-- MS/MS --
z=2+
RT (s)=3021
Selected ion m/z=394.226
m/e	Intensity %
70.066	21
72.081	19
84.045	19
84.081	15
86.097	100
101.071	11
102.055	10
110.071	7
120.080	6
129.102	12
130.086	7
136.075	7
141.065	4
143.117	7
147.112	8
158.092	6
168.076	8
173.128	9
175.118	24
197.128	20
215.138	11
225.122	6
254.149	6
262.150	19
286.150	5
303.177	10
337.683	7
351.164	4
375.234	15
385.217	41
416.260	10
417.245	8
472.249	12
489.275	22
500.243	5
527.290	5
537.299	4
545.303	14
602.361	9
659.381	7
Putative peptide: QGLNLSR
Confidence: very high
Alternative assignments: none found
Modified residues: none
Chemical formula: C32H58N12O11
Calculated mass: 786.4348 Da
Bond coverage: 6 of 6
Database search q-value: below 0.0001
Protein match: Oligopeptide transporter 1 (OPT1, P40897)
Location: 571-577
Fragment matches:
imm L/I 86.097
p-H2O^2 385.217
y1 175.118
y4 489.275
imm Q-NH3 84.045
y2 262.150
y3 375.234
y4-NH3 472.249
a1 101.071
y5 602.361
b2-H2O 168.076
y6 659.381
a2 158.092

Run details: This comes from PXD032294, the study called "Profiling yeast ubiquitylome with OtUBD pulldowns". Species sampled: Saccharomyces cerevisiae. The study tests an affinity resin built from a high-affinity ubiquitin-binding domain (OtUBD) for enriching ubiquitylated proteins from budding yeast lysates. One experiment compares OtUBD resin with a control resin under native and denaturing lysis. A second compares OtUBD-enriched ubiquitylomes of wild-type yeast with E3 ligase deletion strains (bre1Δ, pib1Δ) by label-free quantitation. Sample details: material: whole cell lysate, affinity pulldown eluate; medium: YPD; time: mid-exponential phase. The peptides come from proteins digested with trypsin. Which instrument? Q Exactive.